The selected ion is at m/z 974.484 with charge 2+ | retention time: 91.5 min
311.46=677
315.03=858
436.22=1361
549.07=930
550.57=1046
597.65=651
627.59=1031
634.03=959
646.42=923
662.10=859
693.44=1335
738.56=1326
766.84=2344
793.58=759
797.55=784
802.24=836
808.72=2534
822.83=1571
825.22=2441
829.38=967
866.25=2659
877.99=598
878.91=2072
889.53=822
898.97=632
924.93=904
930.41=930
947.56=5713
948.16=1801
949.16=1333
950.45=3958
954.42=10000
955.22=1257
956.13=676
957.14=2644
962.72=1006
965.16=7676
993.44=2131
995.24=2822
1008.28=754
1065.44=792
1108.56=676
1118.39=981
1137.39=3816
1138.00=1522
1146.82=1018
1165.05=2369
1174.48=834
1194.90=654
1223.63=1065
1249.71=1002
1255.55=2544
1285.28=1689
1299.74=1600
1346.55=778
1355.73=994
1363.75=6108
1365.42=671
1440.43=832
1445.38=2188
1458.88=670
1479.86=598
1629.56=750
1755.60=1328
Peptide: VAQQGTPEALMEQGGLYR
Match probability: 99%
Could also be: -
Calculated mass: 1946.9520 Da
Explained intensity: 26%
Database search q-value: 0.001
Neutral mass: 1946.953 Da
Order not shown by the fragments: Q3-T6, A9-E12, Q13-R18
Identified fragments: 693.44 [y(6)], 1137.39 [y(10)], 634.03 [y(11) 2+], 1363.75 [y(12)], 889.53 [y(16) 2+], 924.93 [y(17) 2+], 1255.55 [b(12)], 1249.71 [y(11)-NH3], 1346.55 [y(12)-NH3], 793.58 [b(8)-H2O], 1108.56 [b(11)-H2O], 1479.86 [b(15)-H2O], 1355.73 [a(13)], 965.16 [prec-H2O 2+]

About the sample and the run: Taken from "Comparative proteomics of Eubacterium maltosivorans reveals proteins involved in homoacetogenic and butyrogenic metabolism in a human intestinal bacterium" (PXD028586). Material from Eubacterium maltosivorans was analysed. Sample conditions: material: cells; time: late exponential phase. Protease: trypsin. Which instrument and fragmentation? LTQ Orbitrap and CID. Fragments were measured at unit resolution, so match them within 0.5 m/z.